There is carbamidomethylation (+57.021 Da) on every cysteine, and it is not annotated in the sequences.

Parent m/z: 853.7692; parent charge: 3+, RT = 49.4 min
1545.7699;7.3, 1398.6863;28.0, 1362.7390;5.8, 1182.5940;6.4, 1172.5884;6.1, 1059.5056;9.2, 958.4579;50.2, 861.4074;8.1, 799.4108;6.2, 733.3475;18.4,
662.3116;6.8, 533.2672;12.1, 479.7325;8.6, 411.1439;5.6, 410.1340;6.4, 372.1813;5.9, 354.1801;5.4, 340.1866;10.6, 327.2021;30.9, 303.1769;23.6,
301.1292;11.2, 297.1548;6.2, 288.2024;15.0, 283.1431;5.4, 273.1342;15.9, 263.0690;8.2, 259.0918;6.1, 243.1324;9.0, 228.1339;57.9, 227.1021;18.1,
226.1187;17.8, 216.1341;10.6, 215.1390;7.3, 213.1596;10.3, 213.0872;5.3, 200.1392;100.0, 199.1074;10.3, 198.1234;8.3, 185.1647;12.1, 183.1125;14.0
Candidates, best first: {"NIVIEETSKFPELTPQAETEQR": 0.99}
Calculated monoisotopic mass: 2558.2864 Da
Precursor mass error: -0.3 ppm
Backbone bonds with an ion: 11 of 21
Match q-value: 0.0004
Assigned peaks:
1545.7699;7.3 (n/a), 1398.6863;28.0 (y12), 1362.7390;5.8 (n/a), 1182.5940;6.4 (n/a), 1172.5884;6.1 (y10), 1059.5056;9.2 (y9), 958.4579;50.2 (y8), 861.4074;8.1 (y7), 799.4108;6.2 (n/a), 733.3475;18.4 (y6),
662.3116;6.8 (y5), 533.2672;12.1 (y4), 479.7325;8.6 (y8²⁺), 411.1439;5.6 (n/a), 410.1340;6.4 (n/a), 372.1813;5.9 (n/a), 354.1801;5.4 (n/a), 340.1866;10.6 (int PEL), 327.2021;30.9 (b3), 303.1769;23.6 (y2),
301.1292;11.2 (n/a), 297.1548;6.2 (int PQA), 288.2024;15.0 (n/a), 283.1431;5.4 (n/a), 273.1342;15.9 (n/a), 263.0690;8.2 (n/a), 259.0918;6.1 (int EE), 243.1324;9.0 (int IE), 228.1339;57.9 (b2), 227.1021;18.1 (int PE),
226.1187;17.8 (int PQ), 216.1341;10.6 (int SK), 215.1390;7.3 (int LT), 213.1596;10.3 (int IV), 213.0872;5.3 (n/a), 200.1392;100.0 (a2), 199.1074;10.3 (int TP), 198.1234;8.3 (int PQ-CO), 185.1647;12.1 (int IV-CO), 183.1125;14.0 (n/a)

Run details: The enzyme used for digestion was trypsin. Method used for fragmentation: HCD.